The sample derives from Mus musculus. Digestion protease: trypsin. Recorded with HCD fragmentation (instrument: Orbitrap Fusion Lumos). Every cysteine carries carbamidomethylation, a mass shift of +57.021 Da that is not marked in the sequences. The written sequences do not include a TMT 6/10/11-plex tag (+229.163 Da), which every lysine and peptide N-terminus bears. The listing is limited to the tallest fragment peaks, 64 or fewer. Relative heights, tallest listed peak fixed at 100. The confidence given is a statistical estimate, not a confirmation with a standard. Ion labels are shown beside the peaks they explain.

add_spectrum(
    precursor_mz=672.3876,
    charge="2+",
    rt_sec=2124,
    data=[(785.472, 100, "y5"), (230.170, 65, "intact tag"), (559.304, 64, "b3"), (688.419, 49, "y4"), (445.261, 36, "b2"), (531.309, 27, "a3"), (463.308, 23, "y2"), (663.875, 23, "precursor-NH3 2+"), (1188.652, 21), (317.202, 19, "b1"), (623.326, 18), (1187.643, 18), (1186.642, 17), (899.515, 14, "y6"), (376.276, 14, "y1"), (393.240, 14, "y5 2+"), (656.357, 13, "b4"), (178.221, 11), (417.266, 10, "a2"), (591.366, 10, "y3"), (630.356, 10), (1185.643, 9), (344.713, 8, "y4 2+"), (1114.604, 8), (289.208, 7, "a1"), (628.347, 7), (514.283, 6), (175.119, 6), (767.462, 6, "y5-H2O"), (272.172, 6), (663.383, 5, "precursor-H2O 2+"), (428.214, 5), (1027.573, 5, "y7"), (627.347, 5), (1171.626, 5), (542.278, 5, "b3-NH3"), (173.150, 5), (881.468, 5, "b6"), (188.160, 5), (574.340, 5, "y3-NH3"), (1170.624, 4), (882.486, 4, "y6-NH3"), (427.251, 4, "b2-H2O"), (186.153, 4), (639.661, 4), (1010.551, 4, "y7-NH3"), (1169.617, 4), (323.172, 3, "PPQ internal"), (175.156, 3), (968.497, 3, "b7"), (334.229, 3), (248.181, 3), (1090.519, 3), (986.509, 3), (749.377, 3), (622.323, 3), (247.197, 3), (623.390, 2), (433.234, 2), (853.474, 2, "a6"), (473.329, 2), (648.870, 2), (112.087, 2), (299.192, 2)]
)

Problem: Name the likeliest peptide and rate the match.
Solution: SQNPPQSK (confident, 99%)